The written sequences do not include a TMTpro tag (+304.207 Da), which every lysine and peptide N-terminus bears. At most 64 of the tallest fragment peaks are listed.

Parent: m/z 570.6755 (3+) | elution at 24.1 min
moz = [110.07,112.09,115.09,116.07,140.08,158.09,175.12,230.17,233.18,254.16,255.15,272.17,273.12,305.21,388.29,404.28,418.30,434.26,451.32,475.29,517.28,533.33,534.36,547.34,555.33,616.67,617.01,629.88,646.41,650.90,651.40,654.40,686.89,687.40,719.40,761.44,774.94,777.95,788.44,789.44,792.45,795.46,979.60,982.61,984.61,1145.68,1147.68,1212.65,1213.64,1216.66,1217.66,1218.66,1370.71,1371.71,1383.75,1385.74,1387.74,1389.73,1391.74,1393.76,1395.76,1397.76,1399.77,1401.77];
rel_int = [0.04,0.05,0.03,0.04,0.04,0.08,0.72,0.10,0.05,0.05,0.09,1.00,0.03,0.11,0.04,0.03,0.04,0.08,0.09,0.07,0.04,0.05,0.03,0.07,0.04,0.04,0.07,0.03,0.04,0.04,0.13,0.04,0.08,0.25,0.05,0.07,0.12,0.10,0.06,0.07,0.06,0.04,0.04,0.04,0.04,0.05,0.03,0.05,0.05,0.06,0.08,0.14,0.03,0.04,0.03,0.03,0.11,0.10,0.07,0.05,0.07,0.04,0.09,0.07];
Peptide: ELVDKNIDR (confidence 99%)
Mods: only the fixed ones
Molecular formula: C62[13C]14H130N16[15N]4O23
Cleavages seen: 7 of 8
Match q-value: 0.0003
Source protein: Protein YIF1B (Yif1b, Q9CX30)
Position in protein: 91-99
Order not fixed by the main ion series: I7-D8
Matched peaks:
112.09  immonium R-NH3
158.09  y1-NH3
175.12  y1
273.12  y2-NH3
305.21  tag ion
434.26  b1
475.29  y5++
517.28  y4
547.34  b2
629.88  y8-H2O++
646.41  b3
654.40  b6++
761.44  b4

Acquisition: The sample material stems from Mus musculus. Sample details: material: heart tissue; fraction: 31. The peptides result from digestion with trypsin. Acquired on Q Exactive HF with HCD.